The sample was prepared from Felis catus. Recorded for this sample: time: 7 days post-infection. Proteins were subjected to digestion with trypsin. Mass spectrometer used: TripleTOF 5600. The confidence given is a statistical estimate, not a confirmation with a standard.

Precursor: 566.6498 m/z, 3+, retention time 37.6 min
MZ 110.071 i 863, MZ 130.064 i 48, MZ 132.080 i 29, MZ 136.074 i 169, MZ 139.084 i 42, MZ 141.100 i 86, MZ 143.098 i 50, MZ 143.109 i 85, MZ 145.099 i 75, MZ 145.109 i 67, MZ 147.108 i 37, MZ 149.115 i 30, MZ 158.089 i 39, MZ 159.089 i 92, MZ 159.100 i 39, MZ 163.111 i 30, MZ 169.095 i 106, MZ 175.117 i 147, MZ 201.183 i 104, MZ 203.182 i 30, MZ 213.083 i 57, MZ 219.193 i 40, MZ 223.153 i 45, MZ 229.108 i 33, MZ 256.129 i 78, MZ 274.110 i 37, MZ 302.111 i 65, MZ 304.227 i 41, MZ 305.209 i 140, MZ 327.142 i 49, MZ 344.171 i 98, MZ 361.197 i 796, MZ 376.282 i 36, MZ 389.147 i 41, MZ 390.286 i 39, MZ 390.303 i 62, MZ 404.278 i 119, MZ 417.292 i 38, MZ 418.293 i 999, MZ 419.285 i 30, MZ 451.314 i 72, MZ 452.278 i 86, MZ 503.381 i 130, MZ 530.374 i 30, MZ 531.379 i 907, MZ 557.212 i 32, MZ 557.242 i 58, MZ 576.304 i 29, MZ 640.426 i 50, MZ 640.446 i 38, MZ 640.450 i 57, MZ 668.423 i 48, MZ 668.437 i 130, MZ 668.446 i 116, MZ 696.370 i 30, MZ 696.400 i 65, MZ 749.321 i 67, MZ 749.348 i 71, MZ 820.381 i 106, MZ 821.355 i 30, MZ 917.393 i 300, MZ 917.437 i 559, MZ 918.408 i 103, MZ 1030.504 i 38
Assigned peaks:
ion	m/z
b1	418.293
b2	531.379
immonium H	110.071
y2	361.197
y7	917.437
y1	175.117
intact tag	305.209
b3	668.437
a2	503.381
y6	820.381
internal PA	169.095
y2-NH3	344.171
immonium W	159.089
internal PA-CO	141.100
internal PAS	256.129
y5	749.348
internal WD	302.111
a1	390.303
internal SWD	389.147
y8	1030.504
a3	640.446
Proposed sequence: [iTRAQ8plex]-LLHLPASWDWR, 99%
Mods: an iTRAQ 8-plex tag on the N-terminus | Theoretical neutral mass: 1696.9356 Da | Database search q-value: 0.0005 | Neutral mass: 1696.928 Da | Residues the ladder does not order: S7-D9